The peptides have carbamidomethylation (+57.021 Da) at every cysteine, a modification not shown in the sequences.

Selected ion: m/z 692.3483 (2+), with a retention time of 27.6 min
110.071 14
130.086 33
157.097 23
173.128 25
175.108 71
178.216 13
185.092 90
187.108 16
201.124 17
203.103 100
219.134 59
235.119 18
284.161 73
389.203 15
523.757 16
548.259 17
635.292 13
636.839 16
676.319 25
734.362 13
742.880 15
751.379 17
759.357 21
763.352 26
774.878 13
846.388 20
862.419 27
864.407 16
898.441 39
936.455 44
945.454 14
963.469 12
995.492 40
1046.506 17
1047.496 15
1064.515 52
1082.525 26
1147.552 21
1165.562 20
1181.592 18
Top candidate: TTVSPHQGQQTTV
Estimated probability: 99%
Mods: none | Theoretical neutral mass: 1382.6790 Da | Precursor mass error: +2.2 ppm | Intensity explained: 74% | Bond coverage: 8 of 12 | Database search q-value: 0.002 | Precursor neutral mass: 1382.682 Da | Order taken from the database: H6-Q7, G8-Q9, T12-V13
Ion assignments: y2 = 219.134, y8 = 898.441, y9 = 995.492, y10 = 1082.525, y11 = 1181.592, b2 = 203.103, b4 = 389.203, b7 = 751.379, b9 = 936.455, b10 = 1064.515, b11 = 1165.562, y2-H2O = 201.124, b2-H2O = 185.092, b3-H2O = 284.161, b10-H2O = 1046.506, b10-NH3 = 1047.496, b10-H2O++ = 523.757, b11-H2O = 1147.552, a2 = 175.108, int. VS = 187.108, int. PH = 235.119, int. PHQGQ = 548.259, int. PHQGQQ = 676.319, imm. H = 110.071

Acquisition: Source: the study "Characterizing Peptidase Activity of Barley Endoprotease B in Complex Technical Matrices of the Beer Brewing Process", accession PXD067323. The study's record names Hordeum vulgare subsp. vulgare and Komagataella phaffii. The study characterises the cleavage specificity of recombinant barley endoprotease B, secreted by Komagataella phaffii, in four brewing matrices (raw barley, malt, wort and beer). Matrix extracts were incubated in triplicate with the enzyme or with water as a reference. Released peptides were analysed by peptidomics to derive cleavage motifs and gluten peptide hydrolysis. Sample preparation did not include digestion with a protease. The peptide ions were fragmented by HCD; the mass spectrometer was Orbitrap Fusion Lumos.